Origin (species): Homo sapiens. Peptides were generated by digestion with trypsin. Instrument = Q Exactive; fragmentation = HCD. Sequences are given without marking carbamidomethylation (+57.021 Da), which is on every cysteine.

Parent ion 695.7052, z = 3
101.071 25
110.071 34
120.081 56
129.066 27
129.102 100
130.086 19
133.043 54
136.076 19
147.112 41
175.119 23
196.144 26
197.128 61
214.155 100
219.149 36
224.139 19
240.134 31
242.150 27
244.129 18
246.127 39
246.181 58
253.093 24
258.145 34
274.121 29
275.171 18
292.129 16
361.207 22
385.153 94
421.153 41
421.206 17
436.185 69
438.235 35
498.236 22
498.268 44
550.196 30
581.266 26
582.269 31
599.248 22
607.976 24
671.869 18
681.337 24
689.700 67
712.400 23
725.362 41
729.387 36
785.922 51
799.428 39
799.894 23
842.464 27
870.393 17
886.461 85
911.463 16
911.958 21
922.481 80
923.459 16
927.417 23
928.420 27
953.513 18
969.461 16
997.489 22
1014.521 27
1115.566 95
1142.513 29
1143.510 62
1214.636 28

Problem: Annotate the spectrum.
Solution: 101.071 is a(1), 110.071 is Imm-H, 129.102 is y(1)-H2O, 130.086 is y(1)-NH3, 133.043 is Imm-C(cam), 147.112 is y(1), 214.155 is a(2), 224.139 is b(2)-H2O, 242.150 is b(2), 244.129 is internal DK, 246.127 is internal IC-CO, 246.181 is y(2), 253.093 is internal HD, 274.121 is internal IC, 361.207 is y(3), 385.153 is b(3)-NH3, 498.236 is b(4)-NH3, 498.268 is y(4), 671.869 is y(12)++, 689.700 is p-H2O+++, 712.400 is y(6), 725.362 is b(6)-H2O, 729.387 is y(13)++, 785.922 is y(14)++, 799.428 is y(7), 842.464 is y(15)++, 886.461 is y(8), 911.463 is b(16)-H2O++, 911.958 is b(16)-NH3++, 922.481 is y(16)++, 953.513 is b(8)-NH3, 997.489 is y(9)-NH3, 1014.521 is y(9), 1115.566 is y(10), 1214.636 is y(11)

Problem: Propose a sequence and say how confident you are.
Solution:
1) QICILDKVTQSSTIHDVK | very strong

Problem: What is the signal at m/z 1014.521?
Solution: The annotation at m/z 1014.521 is y(9), which stands for the last 9 residues (QSSTIHDVK), charge 1+.

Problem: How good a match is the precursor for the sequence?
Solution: By calculation the m/z is 695.7051, which means an error of +0.1 ppm.